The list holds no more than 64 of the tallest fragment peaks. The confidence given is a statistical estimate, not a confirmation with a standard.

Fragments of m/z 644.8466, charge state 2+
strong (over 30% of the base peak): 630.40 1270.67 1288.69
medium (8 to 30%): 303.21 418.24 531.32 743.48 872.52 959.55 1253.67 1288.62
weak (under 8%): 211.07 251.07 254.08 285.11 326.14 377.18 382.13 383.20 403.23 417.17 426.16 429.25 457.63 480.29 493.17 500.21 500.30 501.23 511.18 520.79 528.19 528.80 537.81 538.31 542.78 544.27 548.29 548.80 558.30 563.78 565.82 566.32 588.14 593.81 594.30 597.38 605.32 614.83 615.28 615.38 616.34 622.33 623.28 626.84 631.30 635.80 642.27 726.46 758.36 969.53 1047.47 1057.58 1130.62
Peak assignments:
* 303.21 = y2
* 418.24 = y3
* 531.32 = y4
* 630.40 = y5
* 743.48 = y6
* 872.52 = y7
* 959.55 = y8
* 1130.62 = y10
* 565.82 = y10²⁺
* 616.34 = y11²⁺
* 417.17 = b5
* 758.36 = b8
* 726.46 = y6-NH3
* 642.27 = b7-NH3
* 1288.69 = precursor
Peptide: GTGNSEIVLDRK, confident
PTMs: none | Formula: C53H93N17O20 | Monoisotopic mass: 1287.6783 Da | Mass error: +0.3 ppm | Intensity explained: 57%

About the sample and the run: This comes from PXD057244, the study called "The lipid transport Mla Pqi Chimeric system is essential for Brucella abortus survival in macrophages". Sample source (organism): Brucella abortus. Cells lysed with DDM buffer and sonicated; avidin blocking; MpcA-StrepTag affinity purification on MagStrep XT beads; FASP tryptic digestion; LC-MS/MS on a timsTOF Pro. Experimental condition: material: cell lysate; extract: Strep-tag affinity pull-down of MpcA (MagStrep XT beads). Digested with trypsin. Analysis was carried out on timsTOF Pro.